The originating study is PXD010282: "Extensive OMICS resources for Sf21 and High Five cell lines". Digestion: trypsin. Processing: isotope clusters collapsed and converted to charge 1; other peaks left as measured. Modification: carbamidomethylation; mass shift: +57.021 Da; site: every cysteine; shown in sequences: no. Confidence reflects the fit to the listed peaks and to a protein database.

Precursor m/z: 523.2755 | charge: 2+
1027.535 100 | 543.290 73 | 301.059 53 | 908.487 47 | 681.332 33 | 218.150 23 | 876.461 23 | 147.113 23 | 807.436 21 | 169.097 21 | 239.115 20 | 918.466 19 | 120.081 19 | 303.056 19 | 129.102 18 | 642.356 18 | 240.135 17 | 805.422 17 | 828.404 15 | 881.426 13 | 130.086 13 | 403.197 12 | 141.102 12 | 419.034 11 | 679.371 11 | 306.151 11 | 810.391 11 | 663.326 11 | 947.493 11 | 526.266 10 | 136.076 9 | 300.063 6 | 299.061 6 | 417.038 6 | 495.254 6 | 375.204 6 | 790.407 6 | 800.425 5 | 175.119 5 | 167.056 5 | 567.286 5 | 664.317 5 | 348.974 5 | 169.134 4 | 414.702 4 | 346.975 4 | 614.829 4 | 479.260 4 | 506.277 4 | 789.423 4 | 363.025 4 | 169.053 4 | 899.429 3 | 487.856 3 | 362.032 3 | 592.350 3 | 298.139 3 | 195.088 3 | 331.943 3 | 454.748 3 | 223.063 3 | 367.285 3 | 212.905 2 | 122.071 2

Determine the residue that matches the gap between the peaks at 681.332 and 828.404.
Difference 147.072, in line with phenylalanine (F) (residue mass 147.068).

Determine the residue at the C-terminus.
K, lysine.

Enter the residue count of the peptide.
Residues: 9.

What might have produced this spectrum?
HTQSLNFAK (prob. 0.99)

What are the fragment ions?
147.113 = y(1), 218.150 = y(2), 479.260 = y(4), 240.135 = y(4)^2, 592.350 = y(5), 679.371 = y(6), 807.436 = y(7), 908.487 = y(8), 454.748 = y(8)^2, 239.115 = b(2), 567.286 = b(5), 681.332 = b(6), 828.404 = b(7), 414.702 = b(7)^2, 899.429 = b(8), 129.102 = y(1)-H2O, 130.086 = y(1)-NH3, 789.423 = y(7)-H2O, 790.407 = y(7)-NH3, 663.326 = b(6)-H2O, 664.317 = b(6)-NH3, 810.391 = b(7)-H2O, 881.426 = b(8)-H2O, 375.204 = internal LNF, 120.081 = F immonium

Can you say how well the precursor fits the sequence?
Taking 523.2749 as the calculated m/z, the error equals +1.2 ppm.

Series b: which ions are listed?
b2, b5, b6, b7 and b8.

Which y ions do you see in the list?
y1, y2, y4, y5, y6, y7 and y8.

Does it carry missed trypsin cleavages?
Missed cleavages: none.